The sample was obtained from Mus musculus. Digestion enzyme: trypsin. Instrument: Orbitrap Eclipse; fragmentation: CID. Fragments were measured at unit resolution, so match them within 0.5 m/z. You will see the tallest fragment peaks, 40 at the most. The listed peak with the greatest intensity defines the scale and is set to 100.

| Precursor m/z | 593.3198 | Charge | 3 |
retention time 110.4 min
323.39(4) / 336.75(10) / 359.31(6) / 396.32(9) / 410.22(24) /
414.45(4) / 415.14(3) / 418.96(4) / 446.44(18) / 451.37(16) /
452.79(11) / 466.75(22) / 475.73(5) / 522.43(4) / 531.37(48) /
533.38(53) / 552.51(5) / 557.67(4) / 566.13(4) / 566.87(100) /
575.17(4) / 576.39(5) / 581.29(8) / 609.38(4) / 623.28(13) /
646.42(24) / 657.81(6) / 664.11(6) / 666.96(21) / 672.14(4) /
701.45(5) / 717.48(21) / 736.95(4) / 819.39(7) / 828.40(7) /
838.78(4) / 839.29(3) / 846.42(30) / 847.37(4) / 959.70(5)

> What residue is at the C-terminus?
That is arginine (R).

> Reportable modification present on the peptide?
Yep: a TMTpro tag on the N-terminus.

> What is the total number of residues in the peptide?
13 residues.

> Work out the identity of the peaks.
| m/z | ion |
|---|---|
| 446.44 | y4 |
| 533.38 | y5 |
| 646.42 | y6 |
| 717.48 | y7 |
| 846.42 | y8 |
| 959.70 | y9 |
| 336.75 | b3²⁺ |
| 819.39 | b4 |
| 410.22 | b4²⁺ |
| 466.75 | b5²⁺ |
| 531.37 | b6²⁺ |
| 566.87 | b7²⁺ |
| 623.28 | b8²⁺ |
| 666.96 | b9²⁺ |
| 701.45 | b10-H2O²⁺ |
| 736.95 | b11-H2O²⁺ |
| 847.37 | y8 13C |

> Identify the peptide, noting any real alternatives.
{"(+304.21)-HDDFLEAISSALR": 0.99}

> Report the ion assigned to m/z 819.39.
That's b4 at m/z 819.39, in other words the first 4 residues (HDDF), charge 1+.